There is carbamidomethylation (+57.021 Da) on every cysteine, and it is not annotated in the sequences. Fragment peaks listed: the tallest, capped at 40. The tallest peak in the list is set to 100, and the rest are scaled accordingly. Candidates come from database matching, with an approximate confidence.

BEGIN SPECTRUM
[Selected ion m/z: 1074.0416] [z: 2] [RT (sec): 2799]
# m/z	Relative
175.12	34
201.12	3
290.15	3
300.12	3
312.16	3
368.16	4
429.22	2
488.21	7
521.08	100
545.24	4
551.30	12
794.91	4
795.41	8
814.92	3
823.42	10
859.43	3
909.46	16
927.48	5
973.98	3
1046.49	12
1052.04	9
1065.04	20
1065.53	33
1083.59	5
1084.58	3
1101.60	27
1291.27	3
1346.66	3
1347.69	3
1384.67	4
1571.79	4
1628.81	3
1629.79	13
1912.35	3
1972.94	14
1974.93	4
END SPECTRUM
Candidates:
1. LSETAGPGAFDTEIQALRDR | 0.90
Modifications: none
Precursor mass error: +1.5 ppm
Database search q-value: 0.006
Taxon: Caulobacter vibrioides
Order taken from the database: L1-S2, T4-A5, P7-D11, T12-R18
Peak annotations: 175.12 -> y1; 201.12 -> b2; 290.15 -> y2; 312.16 -> b3-18; 429.22 -> y3-17; 488.21 -> PGAFD internal; 794.91 -> y14^2+; 814.92 -> y15-17^2+; 823.42 -> y15^2+; 909.46 -> y17^2+; 973.98 -> y18^2+; 1046.49 -> b11; 1065.04 -> parent-18^2+; 1065.53 -> parent-17^2+; 1083.59 -> y9-18; 1084.58 -> y9-17; 1101.60 -> y9; 1346.66 -> y11-17; 1571.79 -> y14-17; 1628.81 -> y15-17; 1972.94 -> b19

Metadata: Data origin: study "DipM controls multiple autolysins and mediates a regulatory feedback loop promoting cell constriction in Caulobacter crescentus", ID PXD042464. The sample is from Caulobacter vibrioides. Recorded for this sample: strain: NA1000 derivative; material: cells; extract: anti-FLAG co-immunoprecipitation after formaldehyde crosslinking. The protease here was trypsin. The mass spectrometer used was Q Exactive Plus, with HCD as the fragmentation method.